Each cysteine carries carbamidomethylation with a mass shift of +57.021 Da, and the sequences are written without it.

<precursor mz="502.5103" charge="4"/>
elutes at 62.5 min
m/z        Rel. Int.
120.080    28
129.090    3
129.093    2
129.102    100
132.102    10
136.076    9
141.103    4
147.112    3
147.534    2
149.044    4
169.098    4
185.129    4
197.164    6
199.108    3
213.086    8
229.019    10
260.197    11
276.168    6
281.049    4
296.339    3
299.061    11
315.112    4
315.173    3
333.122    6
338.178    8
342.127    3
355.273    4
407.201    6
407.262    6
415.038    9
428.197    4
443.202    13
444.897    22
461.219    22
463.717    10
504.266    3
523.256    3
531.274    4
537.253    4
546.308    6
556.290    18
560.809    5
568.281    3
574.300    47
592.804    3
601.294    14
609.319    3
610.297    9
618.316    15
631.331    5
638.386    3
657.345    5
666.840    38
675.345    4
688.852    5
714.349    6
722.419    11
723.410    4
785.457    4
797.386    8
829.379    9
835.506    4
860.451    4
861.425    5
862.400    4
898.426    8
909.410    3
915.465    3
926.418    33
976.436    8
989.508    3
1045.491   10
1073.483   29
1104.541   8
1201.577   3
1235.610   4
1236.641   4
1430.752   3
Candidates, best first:
1. KCATITPDEARVEEFKL (confidence 99%)
Mods: only the fixed ones; Mass error: -1.1 ppm; Matched intensity: 38%; Bonds covered: 8 of 16; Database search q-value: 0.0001; From protein: Isocitrate dehydrogenase [NADP], mitochondrial (IDH2, P48735)
Marked peaks:
120.080	imm(F)
132.102	y1+
260.197	y2+
315.112	internal CAT-H2O
333.122	internal CAT
338.178	b6++
342.127	internal PDE
407.262	y3+
443.202	b4-H2O+
444.897	y11+++
461.219	b4+
546.308	a5+
556.290	b5-H2O+
560.809	y9++
574.300	b5+
609.319	y10-H2O++
618.316	y10++
657.345	b6-H2O+
666.840	y11++
675.345	b6+
1235.610	y10+

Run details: This one is from Homo sapiens. Experimental condition: material: frontal cortex; clinical group: Alzheimer's disease. Enzyme used for proteolysis: Lys-N. Instrument: Orbitrap Eclipse (fragmentation by HCD).